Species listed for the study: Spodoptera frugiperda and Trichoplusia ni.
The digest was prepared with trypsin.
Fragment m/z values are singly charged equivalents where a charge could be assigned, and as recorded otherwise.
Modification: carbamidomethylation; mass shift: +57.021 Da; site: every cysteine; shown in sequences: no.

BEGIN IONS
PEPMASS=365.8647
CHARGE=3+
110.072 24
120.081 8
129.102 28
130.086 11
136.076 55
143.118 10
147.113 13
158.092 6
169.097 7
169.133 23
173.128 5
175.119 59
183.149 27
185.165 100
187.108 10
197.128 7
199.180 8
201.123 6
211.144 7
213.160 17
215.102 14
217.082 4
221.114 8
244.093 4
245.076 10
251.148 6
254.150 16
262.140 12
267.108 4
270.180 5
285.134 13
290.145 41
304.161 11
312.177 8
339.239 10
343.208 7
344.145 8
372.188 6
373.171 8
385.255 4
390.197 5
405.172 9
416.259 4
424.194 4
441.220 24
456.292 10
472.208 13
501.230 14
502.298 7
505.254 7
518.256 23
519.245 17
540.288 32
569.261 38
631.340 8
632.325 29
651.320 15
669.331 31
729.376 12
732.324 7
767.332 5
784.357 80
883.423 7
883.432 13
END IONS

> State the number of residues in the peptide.
It contains 9 residues.

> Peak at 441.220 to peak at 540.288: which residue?
gap=99.068; residue=valine (V); residue mass=99.068

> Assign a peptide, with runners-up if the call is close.
  VLVDEVHER (99%)

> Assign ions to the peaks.
175.119 y1 +R; 304.161 y2 +E; 441.220 y3 +H; 221.114 y3++; 540.288 y4 +V; 669.331 y5 +E; 784.357 y6 +D; 883.423 y7 +V; 213.160 b2 +VL; 158.092 y1-NH3; 424.194 y3-NH3; 651.320 y5-H2O; 767.332 y6-NH3; 185.165 a2; 187.108 internal VD-CO; 215.102 internal VD; 217.082 internal DE-CO; 245.076 internal DE; 267.108 internal HE; 344.145 internal VDE; 110.072 imm(H)

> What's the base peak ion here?
The identity of the m/z 185.165 peak is a2: the first 2 residues (VL), charge 1+, minus CO.

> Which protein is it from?
RNA helicase (LOC118270231, A0A9R0DV37, Spodoptera frugiperda), residues 508 to 516 (not unique: other genes encoding it, 3).